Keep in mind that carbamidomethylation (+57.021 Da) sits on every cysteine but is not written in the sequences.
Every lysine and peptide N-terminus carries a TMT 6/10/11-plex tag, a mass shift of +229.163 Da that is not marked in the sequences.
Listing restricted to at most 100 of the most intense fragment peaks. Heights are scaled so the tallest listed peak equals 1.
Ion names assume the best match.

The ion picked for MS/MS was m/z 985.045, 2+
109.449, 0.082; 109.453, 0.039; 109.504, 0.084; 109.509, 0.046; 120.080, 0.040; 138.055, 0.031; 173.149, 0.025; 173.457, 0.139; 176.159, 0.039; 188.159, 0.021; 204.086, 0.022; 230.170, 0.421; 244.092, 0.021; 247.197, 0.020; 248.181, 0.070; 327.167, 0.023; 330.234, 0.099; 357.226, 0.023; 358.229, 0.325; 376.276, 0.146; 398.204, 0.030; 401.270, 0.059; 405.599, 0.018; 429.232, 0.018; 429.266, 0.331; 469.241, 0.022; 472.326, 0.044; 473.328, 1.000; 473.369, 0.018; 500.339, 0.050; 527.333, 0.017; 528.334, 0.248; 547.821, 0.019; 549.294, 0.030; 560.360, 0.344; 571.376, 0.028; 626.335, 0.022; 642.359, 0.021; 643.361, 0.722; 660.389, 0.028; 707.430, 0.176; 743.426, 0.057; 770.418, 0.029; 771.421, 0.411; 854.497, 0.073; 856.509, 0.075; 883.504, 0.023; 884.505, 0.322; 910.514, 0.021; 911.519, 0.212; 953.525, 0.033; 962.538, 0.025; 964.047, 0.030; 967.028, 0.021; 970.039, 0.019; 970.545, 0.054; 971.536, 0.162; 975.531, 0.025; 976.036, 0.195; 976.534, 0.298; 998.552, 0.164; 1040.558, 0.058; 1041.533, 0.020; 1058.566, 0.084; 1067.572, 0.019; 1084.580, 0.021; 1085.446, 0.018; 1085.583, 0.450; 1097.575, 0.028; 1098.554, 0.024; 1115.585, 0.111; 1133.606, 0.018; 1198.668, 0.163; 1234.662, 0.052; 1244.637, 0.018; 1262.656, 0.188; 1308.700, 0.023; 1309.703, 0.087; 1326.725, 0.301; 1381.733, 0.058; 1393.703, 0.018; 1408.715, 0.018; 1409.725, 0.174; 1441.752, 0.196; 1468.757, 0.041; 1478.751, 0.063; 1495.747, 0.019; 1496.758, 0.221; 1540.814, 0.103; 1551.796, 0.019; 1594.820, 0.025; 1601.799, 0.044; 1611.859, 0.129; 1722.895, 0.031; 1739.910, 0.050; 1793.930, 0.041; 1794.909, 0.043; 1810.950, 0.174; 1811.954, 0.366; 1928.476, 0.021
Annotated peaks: 376.276 (y1), 473.328 (y2), 560.360 (y3), 707.430 (y4), 854.497 (y5), 911.519 (y6), 998.552 (y7), 1085.583 (y8), 1198.668 (y9), 1326.725 (y10), 1441.752 (y11), 1540.814 (y12), 1611.859 (y13), 358.229 (b1), 429.266 (b2), 528.334 (b3), 643.361 (b4), 771.421 (b5), 884.505 (b6), 971.536 (b7), 1058.566 (b8), 1115.585 (b9), 1262.656 (b10), 1409.725 (b11), 1496.758 (b12), 1067.572 (y8-H2O), 1309.703 (y10-NH3), 1594.820 (y13-NH3), 626.335 (b4-NH3), 953.525 (b7-H2O), 1040.558 (b8-H2O), 1041.533 (b8-NH3), 1097.575 (b9-H2O), 1098.554 (b9-NH3), 1244.637 (b10-H2O), 1478.751 (b12-H2O), 330.234 (a1), 401.270 (a2), 500.339 (a3), 743.426 (a5), 856.509 (a6), 1234.662 (a10), 1381.733 (a11), 1468.757 (a12), 976.036 (precursor-H2O^2+), 976.534 (precursor-NH3^2+), 244.092 (int DQ), 120.080 (imm F), 230.170 (intact tag)
Best hit: QAVDQISSGFFSPK (prob. 99%)
Chemical formula: C84[13C]8H143N19[15N]2O26
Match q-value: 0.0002
Residues whose order the peaks leave open: none

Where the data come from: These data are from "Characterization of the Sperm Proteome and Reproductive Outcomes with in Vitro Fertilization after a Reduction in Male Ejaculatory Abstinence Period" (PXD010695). Taxonomy: Homo sapiens. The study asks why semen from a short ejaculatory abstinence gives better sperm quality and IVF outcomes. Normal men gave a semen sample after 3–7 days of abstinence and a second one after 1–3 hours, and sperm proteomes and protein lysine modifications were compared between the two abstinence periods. Recorded for this sample: material: sperm from semen; clinical group: normal. Proteins were cut into peptides with trypsin. Tandem mass spectra were obtained on Orbitrap Fusion by means of HCD fragmentation.